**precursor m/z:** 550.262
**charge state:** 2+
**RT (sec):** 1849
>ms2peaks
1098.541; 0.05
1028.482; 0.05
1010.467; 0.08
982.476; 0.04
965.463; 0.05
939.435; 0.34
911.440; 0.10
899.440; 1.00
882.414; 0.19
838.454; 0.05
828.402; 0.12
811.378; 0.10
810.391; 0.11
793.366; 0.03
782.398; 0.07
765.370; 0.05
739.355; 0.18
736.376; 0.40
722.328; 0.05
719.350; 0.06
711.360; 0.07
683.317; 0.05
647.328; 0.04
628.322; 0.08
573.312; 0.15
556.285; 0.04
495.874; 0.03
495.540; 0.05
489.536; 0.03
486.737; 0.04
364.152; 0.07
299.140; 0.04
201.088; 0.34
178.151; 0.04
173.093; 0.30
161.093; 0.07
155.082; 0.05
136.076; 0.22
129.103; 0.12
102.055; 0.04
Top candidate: AEYYRQQAA (confident)
Share of listed intensity explained: 74% | Bonds covered: 8 of 8 | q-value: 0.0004 | Precursor neutral mass: 1098.509 Da
Annotation: 899.44 [y7], 736.38 [y6], 201.09 [b2], 939.44 [b7], 173.09 [a2], 136.08 [imm Y], 882.41 [y7-NH3], 573.31 [y5], 911.44 [a7], 811.38 [b6], 1010.47 [b8], 161.09 [y2], 364.15 [b3], 719.35 [y6-NH3], 683.32 [b5], 1028.48 [y8], 102.06 [imm E], 982.48 [a8], 556.29 [y5-NH3], 793.37 [b6-H2O]

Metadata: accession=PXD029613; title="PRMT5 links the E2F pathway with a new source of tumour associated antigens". Sampled organism(s): Homo sapiens. Sample conditions: strain: HCT116; material: colon cancer cells. There was no protease digestion in this experiment. Analysis was carried out on Orbitrap Fusion Lumos.